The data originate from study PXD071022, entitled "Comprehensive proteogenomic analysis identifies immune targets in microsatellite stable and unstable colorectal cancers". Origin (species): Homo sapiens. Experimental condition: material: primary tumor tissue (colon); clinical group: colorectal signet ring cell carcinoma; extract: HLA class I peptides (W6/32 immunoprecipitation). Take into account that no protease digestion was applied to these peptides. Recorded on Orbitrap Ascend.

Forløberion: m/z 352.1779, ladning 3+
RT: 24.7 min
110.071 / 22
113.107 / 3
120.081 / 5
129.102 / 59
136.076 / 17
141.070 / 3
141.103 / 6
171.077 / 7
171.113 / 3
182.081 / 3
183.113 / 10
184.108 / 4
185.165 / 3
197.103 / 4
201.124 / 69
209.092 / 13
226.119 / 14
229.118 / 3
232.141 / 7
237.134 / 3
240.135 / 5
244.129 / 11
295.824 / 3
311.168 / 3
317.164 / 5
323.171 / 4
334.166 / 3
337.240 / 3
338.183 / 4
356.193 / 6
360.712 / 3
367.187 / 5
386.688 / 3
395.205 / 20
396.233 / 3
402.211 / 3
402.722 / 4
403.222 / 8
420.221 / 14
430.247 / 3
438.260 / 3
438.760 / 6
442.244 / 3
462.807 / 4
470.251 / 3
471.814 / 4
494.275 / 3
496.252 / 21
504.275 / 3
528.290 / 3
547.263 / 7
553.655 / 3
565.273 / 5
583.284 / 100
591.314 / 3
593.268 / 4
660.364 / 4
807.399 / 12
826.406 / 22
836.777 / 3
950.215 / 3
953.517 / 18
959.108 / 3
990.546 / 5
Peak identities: 182.081 = y1 +Y; 338.183 = y2 +R; 395.205 = y3 +G; 496.252 = y4 +T; 583.284 = y5 +S; 356.193 = y6^2+ +K; 826.406 = y7 +D; 470.251 = y8^2+ +L; 229.118 = b2 +DL; 565.273 = y5-H2O; 201.124 = a2; 244.129 = internal-DK; 402.211 = internal-STGR; 136.076 = imm(Y)
Leading candidate: DLDKSTGRY - confident
PTMs: none; Molecular formula: C44H71N13O17; Calculated mass: 1053.5091 Da; Matched intensity: 47%; Bonds covered: 8 of 8; Order not shown by the fragments: none